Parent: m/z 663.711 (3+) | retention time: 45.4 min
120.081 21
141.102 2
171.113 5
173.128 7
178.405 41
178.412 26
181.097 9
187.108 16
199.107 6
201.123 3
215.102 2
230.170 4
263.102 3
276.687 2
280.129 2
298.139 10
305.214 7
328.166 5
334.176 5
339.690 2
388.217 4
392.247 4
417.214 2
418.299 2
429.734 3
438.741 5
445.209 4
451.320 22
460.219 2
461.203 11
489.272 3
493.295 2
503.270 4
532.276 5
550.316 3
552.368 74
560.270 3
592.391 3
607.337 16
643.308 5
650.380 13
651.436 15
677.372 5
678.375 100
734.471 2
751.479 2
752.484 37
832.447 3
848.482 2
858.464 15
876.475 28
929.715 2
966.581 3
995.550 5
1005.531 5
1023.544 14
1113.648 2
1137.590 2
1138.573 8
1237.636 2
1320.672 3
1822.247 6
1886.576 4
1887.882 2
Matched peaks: 120.081 = imm. F | 171.113 = PT-CO internal | 173.128 = VT-CO internal | 181.097 = PT-H2O internal | 187.108 = N(deam)V-CO internal | 199.107 = PT internal | 201.123 = VT internal | 215.102 = N(deam)V internal | 263.102 = FN(deam) internal | 276.687 = y(2)++ | 305.214 = tag ion | 392.247 = b(1)+ | 417.214 = APTF internal | 451.320 = y(1)+ | 461.203 = PTFN(deam) internal | 493.295 = b(2)+ | 550.316 = b(3)+ | 552.368 = y(2)+ | 560.270 = PTFN(deam)V internal | 607.337 = b(4)+ | 650.380 = a(5)+ | 651.436 = y(3)+ | 678.375 = b(5)+ | 734.471 = y(4)-H2O+ | 752.484 = y(4)+ | 848.482 = a(7)+ | 858.464 = b(7)-H2O+ | 876.475 = b(7)+ | 966.581 = y(6)+ | 995.550 = a(8)+ | 1005.531 = b(8)-H2O+ | 1023.544 = b(8)+ | 1113.648 = y(7)+ | 1138.573 = b(9)+ | 1237.636 = b(10)+ | 1320.672 = b(11)-H2O+
Rank 1: (tmtpro)-STGGAPTFN(deam)VTVTK(tmtpro) [fairly confident]
Modified residues: a TMTpro tag on the N-terminus, deamidation on N9 and a TMTpro tag on K14
Theoretical neutral mass: 1988.1076 Da
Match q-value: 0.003
Protein: Profilin-1 (PFN1, P07737)
Residues: 92-105
Species: Homo sapiens
Neutral mass: 1988.111 Da
Residues whose order the peaks leave open: P6-T7

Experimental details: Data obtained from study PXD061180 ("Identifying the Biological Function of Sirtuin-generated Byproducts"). The origin of the sample is Homo sapiens. Cleavage enzyme: trypsin. MS2 spectra: HCD, acquired on Orbitrap Fusion Lumos.